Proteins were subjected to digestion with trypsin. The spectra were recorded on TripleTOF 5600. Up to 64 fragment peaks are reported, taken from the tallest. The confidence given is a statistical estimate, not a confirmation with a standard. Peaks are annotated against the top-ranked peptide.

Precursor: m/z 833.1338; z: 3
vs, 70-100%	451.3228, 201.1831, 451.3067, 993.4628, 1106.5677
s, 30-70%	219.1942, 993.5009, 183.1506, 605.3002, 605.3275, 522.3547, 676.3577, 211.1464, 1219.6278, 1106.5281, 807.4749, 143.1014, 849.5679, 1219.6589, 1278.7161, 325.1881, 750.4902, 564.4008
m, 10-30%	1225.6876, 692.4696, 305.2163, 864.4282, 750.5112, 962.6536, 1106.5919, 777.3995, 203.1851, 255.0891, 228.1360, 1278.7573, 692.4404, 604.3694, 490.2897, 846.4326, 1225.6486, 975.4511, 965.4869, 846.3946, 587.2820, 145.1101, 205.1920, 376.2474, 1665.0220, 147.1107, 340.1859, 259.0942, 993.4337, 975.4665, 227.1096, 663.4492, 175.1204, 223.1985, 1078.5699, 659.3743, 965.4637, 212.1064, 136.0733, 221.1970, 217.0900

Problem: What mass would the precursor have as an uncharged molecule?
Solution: Evaluating 3 × (m/z − 1.00728) gives 2496.380 Da.

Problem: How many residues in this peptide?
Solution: 18 residues long.

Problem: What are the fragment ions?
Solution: {"y1 +K[iTRAQ8plex]": 451.3228, "y2 +A": 522.3547, "y4 +GL": 692.4696, "y5 +D": 807.4749, "y9": 1278.7161, "b2 +[iTRAQ8plex]-GQ": 490.2897, "b3 +D": 605.3275, "b4 +A": 676.3577, "b5 +T": 777.3995, "b6 +S": 864.4282, "b7 +E": 993.4628, "b8 +L": 1106.5677, "b9 +L": 1219.6589, "b6-H2O": 846.4326, "b7-H2O": 975.4665, "a7": 965.4869, "a8": 1078.5699, "internal-PIN": 325.1881, "internal-PINFD": 587.2820}

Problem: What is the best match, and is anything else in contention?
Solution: [iTRAQ8plex]-GQDATSELLPINFDGLAK[iTRAQ8plex]
Reliability: 99%
Other candidates: none in contention

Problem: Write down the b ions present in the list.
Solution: b2, b3, b4, b5, b6, b7, b8 and b9.

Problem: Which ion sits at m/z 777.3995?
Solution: Ion b5 is the peak at m/z 777.3995: the first 5 residues (GQDAT), charge 1+.

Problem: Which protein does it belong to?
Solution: Pyruvate kinase (Ahy_A02g005572, A0A445E7K7), residues 186 to 203.

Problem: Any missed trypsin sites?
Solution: It has none.